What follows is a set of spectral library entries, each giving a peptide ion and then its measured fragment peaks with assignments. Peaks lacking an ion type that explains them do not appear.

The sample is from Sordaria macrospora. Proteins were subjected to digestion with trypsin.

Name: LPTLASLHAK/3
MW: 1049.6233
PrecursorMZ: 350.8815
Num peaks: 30
74.060 3 y1 2+
84.081 7 immonium K-NH3
86.097 100 immonium L/I
110.071 13 immonium H
129.102 5 y1-H2O
147.113 5 y1
171.113 18 internal-PT-CO
181.096 10 internal-PT-H2O
183.149 8 a2
187.144 47 internal-TL-CO
197.128 4 internal-TL-H2O
199.107 16 internal-PT
209.103 9 internal-HA
211.145 5 b2
215.138 11 internal-TL
218.150 8 y2
294.182 7 b3-H2O
312.192 6 b3
338.180 5 y3-NH3
355.208 20 y3
383.228 3 internal-PTLA
409.219 10 internal-ASLH
468.291 6 y4
469.277 5 y9 2+
555.324 23 y5
565.334 5 b6-H2O
608.352 4 y6-H2O
626.361 60 y6
739.445 20 y7
840.493 19 y8
ID confidence: high

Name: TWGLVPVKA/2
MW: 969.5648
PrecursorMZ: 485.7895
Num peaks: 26
70.064 5 immonium P
72.081 11 immonium V
74.061 13 a1
84.081 8 immonium K-NH3
86.097 14 immonium L/I
159.091 8 immonium W
169.133 9 internal-VP-CO
197.128 17 internal-VP
201.123 6 y2-NH3
218.150 44 y2
260.139 100 a2
270.123 4 b2-H2O
270.181 5 internal-GLV
288.134 39 b2
317.218 3 y3
325.222 33 internal-PVK
345.155 16 b3
357.189 5 internal-WGL
367.233 7 internal-GLVP
414.270 94 y4
426.751 4 y8-NH3 2+
430.244 4 a4
458.237 3 b4
513.339 16 y5
539.293 3 b5-H2O
683.444 60 y7
ID confidence: high

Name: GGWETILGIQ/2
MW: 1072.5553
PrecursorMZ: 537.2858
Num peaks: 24
84.045 5 immonium E-H2O
86.097 25 immonium L/I
87.056 2 a2
101.071 4 immonium Q
130.050 38 y1-NH3
143.118 4 internal-LG-CO
147.076 100 y1
159.092 28 immonium W
171.112 2 internal-LG
244.106 3 internal-GW
260.160 10 y2
283.118 2 b3-H2O
284.197 7 internal-ILG
301.129 12 b3
316.127 5 internal-WE
317.182 6 y3
385.245 5 internal-TILG
402.176 3 a4
430.170 4 b4
430.266 11 y4
513.205 4 b5-H2O
531.217 3 b5
626.292 8 b6-H2O
796.392 4 b8-H2O
ID confidence: high

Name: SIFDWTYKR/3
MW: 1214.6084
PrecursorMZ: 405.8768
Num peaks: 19
86.096 27 immonium L/I
120.081 100 immonium F
136.076 3 immonium Y
158.092 2 y1-NH3
159.092 25 immonium W
173.128 97 a2
175.119 18 y1
201.122 10 b2
235.108 10 internal-FD-CO
263.103 8 internal-FD
303.214 3 y2
377.205 14 y5 2+
466.277 12 y3
499.246 2 y7-H2O 2+
508.253 11 y7 2+
567.324 42 y4
736.373 9 y5-NH3
753.403 39 y5
868.430 37 y6
ID confidence: high

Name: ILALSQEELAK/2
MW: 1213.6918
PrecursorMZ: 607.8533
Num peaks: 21
86.097 100 immonium L/I
129.102 5 y1-H2O
130.087 4 y1-NH3
147.113 7 y1
157.134 11 internal-LA-CO
185.129 11 internal-LA
199.181 76 a2
201.123 7 y2-NH3
218.150 4 y2
227.175 59 b2
298.212 31 b3
331.233 5 y3
460.278 6 y4
474.179 5 internal-SQEE
589.318 8 y5
700.346 5 y6-NH3
717.374 8 y6
804.411 57 y7
917.495 28 y8
988.529 96 y9
1101.611 13 y10
ID confidence: high